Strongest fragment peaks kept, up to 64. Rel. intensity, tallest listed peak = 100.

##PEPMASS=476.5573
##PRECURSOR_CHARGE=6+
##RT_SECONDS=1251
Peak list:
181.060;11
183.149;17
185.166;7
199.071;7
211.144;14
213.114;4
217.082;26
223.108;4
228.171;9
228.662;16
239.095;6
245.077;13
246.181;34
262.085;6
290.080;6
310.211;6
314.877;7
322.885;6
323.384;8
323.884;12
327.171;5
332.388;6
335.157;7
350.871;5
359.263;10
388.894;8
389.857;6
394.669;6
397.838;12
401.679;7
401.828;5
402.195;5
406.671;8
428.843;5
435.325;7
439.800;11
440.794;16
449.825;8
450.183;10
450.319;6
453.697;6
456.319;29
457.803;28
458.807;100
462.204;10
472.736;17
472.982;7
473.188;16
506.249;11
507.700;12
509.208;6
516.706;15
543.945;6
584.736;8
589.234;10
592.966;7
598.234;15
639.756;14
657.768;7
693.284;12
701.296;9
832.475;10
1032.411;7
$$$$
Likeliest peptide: DEYERHN[+0.9840]SYTC[+57.0215]EATHKTSTSPIVK, 0.85 or another sequence or form, 0.15
Mods: deamidation on N7 and carbamidomethylation on C11
Chemical formula: C120H184N34O45S
Explained intensity: 36%
Bonds covered: 9 of 23
Order taken from the database: D1-E2, Y3-R5, H6-N7, T10-K16, T17-S20, V23-K24
Assignments: y2 = 246.181; y3 = 359.263; y4 = 456.319; y4^2 = 228.662; y8 = 832.475; b2 = 245.077; b5 = 693.284; b7^2 = 473.188; b8 = 1032.411; b8^2 = 516.706; b9^2 = 598.234; y2-H2O = 228.171; b6-H2O^2 = 406.671; b8-H2O^2 = 507.700; b9-H2O^2 = 589.234; b10-H2O^2 = 639.756; a2 = 217.082; int. PIV = 310.211

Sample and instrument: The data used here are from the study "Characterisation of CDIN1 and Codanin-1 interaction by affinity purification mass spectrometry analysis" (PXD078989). Organism(s): Homo sapiens. Conditions of this sample: strain: HUDEP-2. The proteins underwent trypsin digestion. Instrument: Q Exactive; fragmentation: HCD.